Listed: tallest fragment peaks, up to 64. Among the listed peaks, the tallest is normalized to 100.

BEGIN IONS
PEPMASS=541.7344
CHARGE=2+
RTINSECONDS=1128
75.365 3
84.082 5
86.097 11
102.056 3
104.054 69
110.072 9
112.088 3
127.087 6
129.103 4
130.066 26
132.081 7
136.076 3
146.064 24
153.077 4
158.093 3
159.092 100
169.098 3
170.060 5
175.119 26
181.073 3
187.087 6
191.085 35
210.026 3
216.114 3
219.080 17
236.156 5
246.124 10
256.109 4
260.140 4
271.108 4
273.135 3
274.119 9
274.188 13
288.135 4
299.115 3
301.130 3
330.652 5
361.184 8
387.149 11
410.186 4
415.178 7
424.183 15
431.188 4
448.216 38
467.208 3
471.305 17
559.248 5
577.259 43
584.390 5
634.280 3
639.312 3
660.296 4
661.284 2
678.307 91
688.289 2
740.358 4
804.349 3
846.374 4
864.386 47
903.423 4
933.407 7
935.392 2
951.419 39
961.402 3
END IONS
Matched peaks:
y1: 175.119
y3: 361.184
y4: 448.216
y5: 577.259
y6: 678.307
y7: 864.386
y8: 951.419
b2: 219.080
y1-NH3: 158.093
y4-NH3: 431.188
y5-H2O: 559.248
y6-H2O: 660.296
y6-NH3: 661.284
y6-H2O++: 330.652
y7-H2O: 846.374
y7-NH3++: 424.183
y8-H2O: 933.407
y8-H2O++: 467.208
b3-H2O: 387.149
a2: 191.085
internal SW-CO: 246.124
internal SW-H2O: 256.109
internal WT-CO: 260.140
internal SW: 274.119
internal WT: 288.135
immonium E: 102.056
immonium M: 104.054
immonium R-NH3: 112.088
immonium W: 159.092
Match: MSWTESGER, probability 99%
PTMs: none; Monoisotopic mass: 1081.4499 Da; Precursor error: +4.1 ppm; Matched intensity: 75%; Backbone bonds with an ion: 7 of 8; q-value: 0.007; Protein: Ammonia monooxygenase, subunit B (amoB, A0A0S4KWM9); Residues: 393-401; Precursor neutral mass: 1081.454 Da; Stretches of unproven order: G7-E8

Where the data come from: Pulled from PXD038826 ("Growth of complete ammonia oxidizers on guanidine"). The analysed material came from Candidatus Nitrospira inopinata. Proteins were proteolysed with trypsin. The peptide ions were fragmented by HCD; the mass spectrometer was Q Exactive HF.